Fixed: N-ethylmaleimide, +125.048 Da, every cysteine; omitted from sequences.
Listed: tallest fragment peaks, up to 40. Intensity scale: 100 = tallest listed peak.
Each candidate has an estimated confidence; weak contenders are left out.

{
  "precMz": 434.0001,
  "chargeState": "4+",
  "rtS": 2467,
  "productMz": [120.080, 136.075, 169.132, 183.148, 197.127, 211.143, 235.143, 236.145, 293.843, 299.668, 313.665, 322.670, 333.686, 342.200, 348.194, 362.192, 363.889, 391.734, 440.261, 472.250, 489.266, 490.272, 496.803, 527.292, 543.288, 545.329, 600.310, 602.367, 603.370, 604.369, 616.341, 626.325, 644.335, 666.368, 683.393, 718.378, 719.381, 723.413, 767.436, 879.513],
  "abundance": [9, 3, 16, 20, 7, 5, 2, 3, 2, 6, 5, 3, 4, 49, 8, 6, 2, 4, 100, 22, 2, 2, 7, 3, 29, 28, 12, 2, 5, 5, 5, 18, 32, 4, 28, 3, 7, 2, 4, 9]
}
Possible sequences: {"RVTDATPIPVPGTRPR": "high"}
Mods: none
Molecular formula: C75H129N25O22
Theoretical neutral mass: 1731.9744 Da
Precursor mass error: -1.8 ppm
Explained intensity: 86%
Bond coverage: 7 of 15
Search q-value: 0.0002
Residues the ladder does not order: R1-D4, P11-R16
Assigned peaks: b2-17^2+ = 120.080; PV-28 internal = 169.132; PI-28 internal = 183.148; PV internal = 197.127; PI internal = 211.143; y8^3+ = 293.843; b6-18^2+ = 313.665; b6^2+ = 322.670; y6-17^2+ = 333.686; y6^2+ = 342.200; b7-18^2+ = 362.192; y10^3+ = 363.889; y7^2+ = 391.734; y8^2+ = 440.261; b4 = 472.250; y9^2+ = 496.803; b5 = 543.288; y10^2+ = 545.329; a6 = 616.341; b6-18 = 626.325; b6 = 644.335; y6-17 = 666.368; y6 = 683.393; y8 = 879.513

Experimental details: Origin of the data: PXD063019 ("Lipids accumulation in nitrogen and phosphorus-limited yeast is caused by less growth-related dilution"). The study's record names Yarrowia lipolytica and Rhodotorula toruloides. enzyme=trypsin. The experiment used HCD for fragmentation.